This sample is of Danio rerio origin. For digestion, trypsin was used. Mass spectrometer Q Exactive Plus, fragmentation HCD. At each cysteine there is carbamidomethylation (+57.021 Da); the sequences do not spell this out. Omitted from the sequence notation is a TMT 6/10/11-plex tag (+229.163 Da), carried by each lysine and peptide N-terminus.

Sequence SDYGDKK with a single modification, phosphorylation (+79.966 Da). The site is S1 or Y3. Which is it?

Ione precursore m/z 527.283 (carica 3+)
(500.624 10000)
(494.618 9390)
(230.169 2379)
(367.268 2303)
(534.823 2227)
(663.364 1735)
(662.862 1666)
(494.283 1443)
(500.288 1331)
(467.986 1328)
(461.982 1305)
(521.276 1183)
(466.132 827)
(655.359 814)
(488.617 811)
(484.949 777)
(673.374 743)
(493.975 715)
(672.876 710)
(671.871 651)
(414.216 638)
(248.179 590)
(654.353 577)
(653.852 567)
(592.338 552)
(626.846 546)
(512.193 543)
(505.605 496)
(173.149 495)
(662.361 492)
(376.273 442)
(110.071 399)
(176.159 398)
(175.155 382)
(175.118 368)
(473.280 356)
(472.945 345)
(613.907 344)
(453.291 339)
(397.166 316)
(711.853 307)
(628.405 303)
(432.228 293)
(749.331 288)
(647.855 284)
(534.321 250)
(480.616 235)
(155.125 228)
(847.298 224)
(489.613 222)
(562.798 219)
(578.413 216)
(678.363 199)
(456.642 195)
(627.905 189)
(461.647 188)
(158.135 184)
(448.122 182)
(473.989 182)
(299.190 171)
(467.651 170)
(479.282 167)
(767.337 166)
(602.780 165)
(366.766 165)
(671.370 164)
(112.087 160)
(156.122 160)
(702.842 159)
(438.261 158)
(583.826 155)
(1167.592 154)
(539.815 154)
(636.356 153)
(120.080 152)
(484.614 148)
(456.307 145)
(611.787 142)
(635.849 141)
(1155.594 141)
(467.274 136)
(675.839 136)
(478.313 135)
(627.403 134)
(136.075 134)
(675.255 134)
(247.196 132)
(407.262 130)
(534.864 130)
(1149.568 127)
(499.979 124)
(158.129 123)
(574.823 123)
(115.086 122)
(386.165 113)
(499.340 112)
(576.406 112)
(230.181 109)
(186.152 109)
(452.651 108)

Position of the modification: S1. Written out: S[Phospho]DYGDKK. Ion evidence (b2 at 512.193, y5^2 at 534.823 and y6^2 at 592.338) fits S1, not Y3.

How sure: 95%
Explained peaks: y1 376.273; y2^2 367.268; y4^2 453.291; y5^2 534.823; y6^2 592.338; b1 397.166; b2 512.193; b3 675.255; b5 847.298; b6^2 602.780; y6-NH3^2 583.826; b2-H3PO4 414.216; b5-H3PO4 749.331; precursor-H3PO4^3 494.618; precursor-H2O^3 521.276; Imm-Y 136.075; intact tag 230.169